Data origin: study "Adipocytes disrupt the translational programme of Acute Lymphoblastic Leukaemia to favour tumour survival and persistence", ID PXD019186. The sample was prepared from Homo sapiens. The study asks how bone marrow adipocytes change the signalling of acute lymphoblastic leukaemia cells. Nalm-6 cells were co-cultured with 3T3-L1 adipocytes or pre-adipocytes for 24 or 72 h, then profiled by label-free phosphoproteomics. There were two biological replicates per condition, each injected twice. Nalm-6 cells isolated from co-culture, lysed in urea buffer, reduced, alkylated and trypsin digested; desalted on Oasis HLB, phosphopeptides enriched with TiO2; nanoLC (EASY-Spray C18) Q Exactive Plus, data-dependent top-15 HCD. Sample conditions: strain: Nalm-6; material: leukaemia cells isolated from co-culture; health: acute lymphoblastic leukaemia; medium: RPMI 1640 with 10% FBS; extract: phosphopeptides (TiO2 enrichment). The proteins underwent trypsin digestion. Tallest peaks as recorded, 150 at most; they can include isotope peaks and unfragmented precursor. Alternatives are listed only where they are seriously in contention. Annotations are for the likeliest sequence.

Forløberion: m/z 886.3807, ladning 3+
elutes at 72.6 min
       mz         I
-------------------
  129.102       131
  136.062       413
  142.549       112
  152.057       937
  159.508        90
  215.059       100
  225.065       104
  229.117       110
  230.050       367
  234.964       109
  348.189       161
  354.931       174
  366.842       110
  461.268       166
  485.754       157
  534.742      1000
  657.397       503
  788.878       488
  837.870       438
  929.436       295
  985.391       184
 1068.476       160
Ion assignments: 348.189 is y3 +NSK, 461.268 is y4 +L, 657.397 is y6 +PV, 1068.476 is y9 +PM[Oxidation]S[Phospho], 534.742 is y9^2, 229.117 is b2 +ID, 129.102 is y1-18, 485.754 is y9-98^2, 985.391 is b9-17
Interpretation: IDEDGENTQIEDTEPM[Oxidation]S[Phospho]PVLNSK
Estimated confidence: 60%